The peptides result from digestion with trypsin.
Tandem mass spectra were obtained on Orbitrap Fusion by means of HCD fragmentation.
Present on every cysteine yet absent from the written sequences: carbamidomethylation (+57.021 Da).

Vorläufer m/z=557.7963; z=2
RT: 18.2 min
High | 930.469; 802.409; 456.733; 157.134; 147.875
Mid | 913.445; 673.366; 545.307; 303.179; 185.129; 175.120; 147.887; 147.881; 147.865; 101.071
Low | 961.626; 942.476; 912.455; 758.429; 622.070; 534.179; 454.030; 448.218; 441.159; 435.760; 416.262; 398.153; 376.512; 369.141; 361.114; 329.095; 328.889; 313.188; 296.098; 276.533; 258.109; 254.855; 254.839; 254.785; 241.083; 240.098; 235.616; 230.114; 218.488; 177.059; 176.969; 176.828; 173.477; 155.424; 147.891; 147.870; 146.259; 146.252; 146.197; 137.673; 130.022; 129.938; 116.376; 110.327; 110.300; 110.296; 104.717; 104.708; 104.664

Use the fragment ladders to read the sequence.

Precursor: m/z 557.7963; charge: 2+; neutral mass: 1113.578 Da.

The y-ion series, read from the C-terminus, with a start of 19.018 (water plus a proton):
y1 175.120: +156.102 = R
y2 303.179: +128.059 = Q
y3 416.262: +113.083 = L/I
y4 545.307: +129.045 = E
y5 673.366: +128.059 = Q
y6 802.409: +129.043 = E
y7 930.469: +128.060 = Q
Last y ion to MH+: 184.12 = a gap consistent with A + L/I

b ions, from the N-terminus, starting at a proton (1.007):
b2 185.129: +184.122 = a gap consistent with A + L/I
b3 313.188: +128.059 = Q

Combined: [gap 184.122]QEQELQR. These steps give only the mass of each gap. L is written for L/I.

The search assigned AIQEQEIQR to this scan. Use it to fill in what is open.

AI accounts for the 184.122 gap (calc. 184.121).
Whole peptide: calculated 1113.578 Da, measured 1113.578.

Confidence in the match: 99%
Fragment assignments: Imm-Q = 101.071, a2 = 157.134, y1 = 175.120, b2 = 185.129, int QE-CO = 230.114, int QE-H2O = 240.098, int QE = 258.109, y2 = 303.179, b3 = 313.188, y3 = 416.262, y7-H2O(2+) = 456.733, y4 = 545.307, y5 = 673.366, y6 = 802.409, y7-H2O = 912.455, y7-NH3 = 913.445, y7 = 930.469